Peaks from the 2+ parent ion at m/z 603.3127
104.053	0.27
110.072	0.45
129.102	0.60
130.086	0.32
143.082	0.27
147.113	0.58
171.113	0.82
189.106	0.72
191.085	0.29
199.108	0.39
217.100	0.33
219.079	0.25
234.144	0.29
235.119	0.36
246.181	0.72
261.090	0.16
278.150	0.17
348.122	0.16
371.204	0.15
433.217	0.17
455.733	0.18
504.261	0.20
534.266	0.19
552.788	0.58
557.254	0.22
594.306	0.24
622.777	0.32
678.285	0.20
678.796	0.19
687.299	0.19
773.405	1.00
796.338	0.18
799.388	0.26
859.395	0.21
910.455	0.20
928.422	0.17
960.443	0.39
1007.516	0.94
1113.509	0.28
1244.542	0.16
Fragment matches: 110.072 [imm(H)], 129.102 [y1-H2O], 130.086 [y1-NH3], 147.113 [y1], 171.113 [a2], 199.108 [b2], 235.119 [internal PH], 246.181 [y2], 278.150 [b3-H2O], 433.217 [b4], 455.733 [y8^2], 504.261 [y9^2], 552.788 [y10^2], 594.306 [prec-H2O^2], 773.405 [y7], 910.455 [y8], 960.443 [b9], 1007.516 [y9]
Sequence: TPPHPSVEDVK
Estimated confidence: confident, 99%
Modified residues: none; Calculated monoisotopic mass: 1204.6088 Da; Mass error: +1.7 ppm; Share of listed intensity explained: 60%; Bond coverage: 6 of 10; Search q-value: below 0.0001
Another precursor seems to contribute: LCSMEMGQEHQYHSK [z=3] - 217.100 [b2], 234.144 [y2], 371.204 [y3], 534.266 [y4], 799.388 [y6], 928.422 [y7], 1113.509 [y9], 1244.542 [y10]

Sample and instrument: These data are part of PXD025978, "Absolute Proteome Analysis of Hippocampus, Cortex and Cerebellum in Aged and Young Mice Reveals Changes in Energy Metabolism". Sample from Mus musculus. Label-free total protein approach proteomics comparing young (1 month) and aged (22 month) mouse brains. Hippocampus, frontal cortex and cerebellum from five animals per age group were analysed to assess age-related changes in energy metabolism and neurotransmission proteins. Proteins were proteolysed with trypsin. Spectra from Q Exactive HF, fragmentation method HCD.